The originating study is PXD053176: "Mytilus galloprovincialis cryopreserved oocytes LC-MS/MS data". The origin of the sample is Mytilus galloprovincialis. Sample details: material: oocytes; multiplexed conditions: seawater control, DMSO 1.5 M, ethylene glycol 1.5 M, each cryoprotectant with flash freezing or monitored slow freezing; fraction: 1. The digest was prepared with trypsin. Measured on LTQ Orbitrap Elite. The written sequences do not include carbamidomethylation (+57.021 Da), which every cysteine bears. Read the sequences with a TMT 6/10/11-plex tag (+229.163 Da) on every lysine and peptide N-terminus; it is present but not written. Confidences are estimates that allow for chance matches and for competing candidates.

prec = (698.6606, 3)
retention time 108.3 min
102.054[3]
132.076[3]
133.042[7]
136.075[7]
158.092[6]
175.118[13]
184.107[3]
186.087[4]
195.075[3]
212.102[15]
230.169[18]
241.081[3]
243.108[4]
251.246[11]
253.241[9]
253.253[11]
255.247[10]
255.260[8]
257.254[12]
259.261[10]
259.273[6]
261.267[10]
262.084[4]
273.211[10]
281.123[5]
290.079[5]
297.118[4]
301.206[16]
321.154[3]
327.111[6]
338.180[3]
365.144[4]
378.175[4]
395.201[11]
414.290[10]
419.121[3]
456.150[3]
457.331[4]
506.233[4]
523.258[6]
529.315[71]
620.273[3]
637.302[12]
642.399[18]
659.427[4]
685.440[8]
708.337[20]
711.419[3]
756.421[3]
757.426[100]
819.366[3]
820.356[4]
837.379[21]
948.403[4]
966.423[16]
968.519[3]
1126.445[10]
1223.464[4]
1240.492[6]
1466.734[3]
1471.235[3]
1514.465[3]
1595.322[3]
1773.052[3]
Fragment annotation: 175.118: y1+ +R; 338.180: y2+ +Y; 395.201: y3+ +G; 523.258: y4+ +Q; 637.302: y5+ +N; 708.337: y6+ +A; 837.379: y7+ +E; 966.423: y8+ +E; 1126.445: y9+ +C; 1240.492: y10+ +N; 301.206: b1+ +A; 414.290: b2+ +L; 529.315: b3+ +D; 642.399: b4+ +L; 757.426: b5+ +D; 968.519: b7+ +PN; 158.092: y1-NH3+; 321.154: y2-NH3+; 378.175: y3-NH3+; 506.233: y4-NH3+; 620.273: y5-NH3+; 819.366: y7-H2O+; 820.356: y7-NH3+; 948.403: y8-H2O+; 1223.464: y10-NH3+; 273.211: a1+; 184.107: internal PN-CO; 186.087: internal AN; 212.102: internal PN; 243.108: internal NQ; 262.084: internal CE-CO; 290.079: internal CE; 419.121: internal CEE; 102.054: immonium E; 133.042: immonium C(cam); 136.075: immonium Y; 230.169: tag ion
Best hit: ALDLDPNCEEANQGYR (confidence 99%)
Theoretical neutral mass: 2092.9687 Da; Mass error: -4.2 ppm; Share of listed intensity explained: 75%; Bonds covered: 15 of 15; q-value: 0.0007; Protein's organism: Mytilus galloprovincialis; Residues whose order the peaks leave open: none